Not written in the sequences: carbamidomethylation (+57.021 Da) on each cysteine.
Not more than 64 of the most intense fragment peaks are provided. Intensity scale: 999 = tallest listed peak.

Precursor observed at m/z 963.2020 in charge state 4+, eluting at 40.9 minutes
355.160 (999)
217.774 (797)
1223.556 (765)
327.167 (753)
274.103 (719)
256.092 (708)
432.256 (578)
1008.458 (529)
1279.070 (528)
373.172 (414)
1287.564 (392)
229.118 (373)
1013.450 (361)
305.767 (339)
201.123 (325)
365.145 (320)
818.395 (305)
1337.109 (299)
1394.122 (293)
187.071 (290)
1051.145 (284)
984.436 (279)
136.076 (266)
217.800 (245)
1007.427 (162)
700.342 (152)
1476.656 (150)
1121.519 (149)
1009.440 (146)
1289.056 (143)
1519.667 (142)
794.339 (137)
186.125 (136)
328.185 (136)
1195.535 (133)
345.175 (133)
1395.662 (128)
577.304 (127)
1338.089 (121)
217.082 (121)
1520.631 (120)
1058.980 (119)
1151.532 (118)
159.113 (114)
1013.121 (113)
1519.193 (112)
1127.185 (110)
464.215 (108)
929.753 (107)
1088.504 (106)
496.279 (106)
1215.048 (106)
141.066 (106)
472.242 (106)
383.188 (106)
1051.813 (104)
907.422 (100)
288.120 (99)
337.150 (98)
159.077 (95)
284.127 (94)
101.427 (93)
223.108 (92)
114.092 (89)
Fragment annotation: 432.256 -> y4 | 794.339 -> y7 +SCD | 907.422 -> y8 +L | 1008.458 -> y9 +T | 818.395 -> y14(2+) | 1151.532 -> y20(2+) | 1223.556 -> y22(2+) +GS | 1287.564 -> y23(2+) +Q | 1337.109 -> y24(2+) +V | 1394.122 -> y25(2+) +N | 929.753 -> y25(3+) | 1519.193 -> y27(2+) +SY | 1013.121 -> y27(3+) | 1088.504 -> y29(3+) +LL | 187.071 -> b2 +AD | 274.103 -> b3 +S | 373.172 -> b4 +V | 472.242 -> b5 +V | 700.342 -> b7 +DL | 1215.048 -> y22-NH3(2+) | 1279.070 -> y23-NH3(2+) | 256.092 -> b3-H2O | 355.160 -> b4-H2O | 159.077 -> a2 | 345.175 -> a4 | 201.123 -> int LS | 229.118 -> int DL | 288.120 -> int GET | 328.185 -> int VDL | 365.145 -> int SYN | 464.215 -> int SYNV | 136.076 -> imm Y | 1013.450 -> y27(3+)+i
Peptide matches:
#1 ADSVVDLLSYNVQGSGETTYDHKNTFTLSCDGSLR | secure
Modified residues: only the fixed ones
Elemental formula: C163H253N45O61S
Precursor error: -0.3 ppm
Cleavages seen: 17 of 34
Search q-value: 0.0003

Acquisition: Organism(s): Homo sapiens. The study characterises the protein composition of HDL particles isolated from plasma of non-diabetic hemodialysis patients and compares it with HDL from healthy potential kidney donors. Label-free quantification identifies HDL proteins that are more or less abundant in hemodialysis patients. Sample conditions: material: HDL from plasma; clinical group: healthy control (potential kidney donor). Digested with trypsin. Mass spectrometer: Q Exactive.